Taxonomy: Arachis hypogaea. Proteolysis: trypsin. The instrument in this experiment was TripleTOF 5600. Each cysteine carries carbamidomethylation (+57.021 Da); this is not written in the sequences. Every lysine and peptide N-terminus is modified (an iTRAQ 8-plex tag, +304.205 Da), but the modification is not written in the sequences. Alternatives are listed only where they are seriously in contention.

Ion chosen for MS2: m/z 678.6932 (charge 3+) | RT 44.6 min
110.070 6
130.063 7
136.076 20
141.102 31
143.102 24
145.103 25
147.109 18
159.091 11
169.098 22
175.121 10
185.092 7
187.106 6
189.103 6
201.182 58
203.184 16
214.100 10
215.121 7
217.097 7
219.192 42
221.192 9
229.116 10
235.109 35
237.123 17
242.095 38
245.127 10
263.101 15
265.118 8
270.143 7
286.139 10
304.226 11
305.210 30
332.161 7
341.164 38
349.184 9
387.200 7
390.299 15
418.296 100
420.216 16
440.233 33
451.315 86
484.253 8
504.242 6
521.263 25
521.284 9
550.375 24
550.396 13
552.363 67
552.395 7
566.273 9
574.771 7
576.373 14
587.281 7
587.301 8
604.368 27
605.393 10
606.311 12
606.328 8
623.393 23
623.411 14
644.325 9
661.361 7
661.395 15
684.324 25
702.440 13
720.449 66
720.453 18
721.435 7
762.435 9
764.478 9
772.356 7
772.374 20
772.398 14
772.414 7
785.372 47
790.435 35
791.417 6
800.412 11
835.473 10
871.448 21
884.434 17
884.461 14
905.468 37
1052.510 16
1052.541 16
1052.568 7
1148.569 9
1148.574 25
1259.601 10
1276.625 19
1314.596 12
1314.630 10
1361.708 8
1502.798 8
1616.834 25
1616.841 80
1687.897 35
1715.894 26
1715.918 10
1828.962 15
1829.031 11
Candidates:
1. LWGEN(+0.98)FFDPATK 99%
Monoisotopic mass: 2033.0720 Da
Intensity explained: 28%
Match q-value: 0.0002
Measured neutral mass: 2033.058 Da
Order not shown by the fragments: none
Identified fragments:
159.091: imm. W
270.143: int. PAT
305.210: whole tag
390.299: a1
418.296: b1
451.315: y1
552.363: y2
576.373: a2
604.368: b2
605.393: y3-H2O
623.411: y3
661.395: b3
702.440: y4-H2O
720.453: y4
772.414: b4-H2O
790.435: b4
835.473: y5
905.468: b5
1052.541: b6
1314.630: b8